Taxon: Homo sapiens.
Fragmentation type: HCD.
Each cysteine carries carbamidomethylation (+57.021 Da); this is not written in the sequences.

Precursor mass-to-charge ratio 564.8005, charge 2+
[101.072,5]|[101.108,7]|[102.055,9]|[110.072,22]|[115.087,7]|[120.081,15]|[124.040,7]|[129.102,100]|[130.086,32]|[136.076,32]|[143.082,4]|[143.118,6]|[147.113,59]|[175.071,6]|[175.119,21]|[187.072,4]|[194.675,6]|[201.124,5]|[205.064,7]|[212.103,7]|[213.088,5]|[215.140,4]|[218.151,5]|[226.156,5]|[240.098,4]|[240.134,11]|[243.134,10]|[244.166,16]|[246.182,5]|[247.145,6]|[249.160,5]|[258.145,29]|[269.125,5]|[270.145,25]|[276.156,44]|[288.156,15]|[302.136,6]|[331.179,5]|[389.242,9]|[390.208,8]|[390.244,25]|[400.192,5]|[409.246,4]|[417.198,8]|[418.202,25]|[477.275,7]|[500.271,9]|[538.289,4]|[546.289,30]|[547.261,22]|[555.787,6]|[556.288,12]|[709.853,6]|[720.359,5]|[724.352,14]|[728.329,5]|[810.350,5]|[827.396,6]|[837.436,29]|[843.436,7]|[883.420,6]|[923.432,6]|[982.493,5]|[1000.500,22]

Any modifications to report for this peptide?
No.

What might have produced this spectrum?
KYICFKNR
Match probability: 98%

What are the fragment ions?
101.11  a1
120.08  immonium F
136.08  immonium Y
175.12  y1
547.26  b4-H2O
555.79  prec-H2O^2
556.29  prec-NH3^2
724.35  y5
837.44  y6
1000.50  y7

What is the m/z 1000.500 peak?
The peak at m/z 1000.500 belongs to y7, i.e. the last 7 residues (YICFKNR), charge 1+.

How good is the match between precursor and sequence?
With a calculated m/z of 564.8028, the error comes to -4.0 ppm.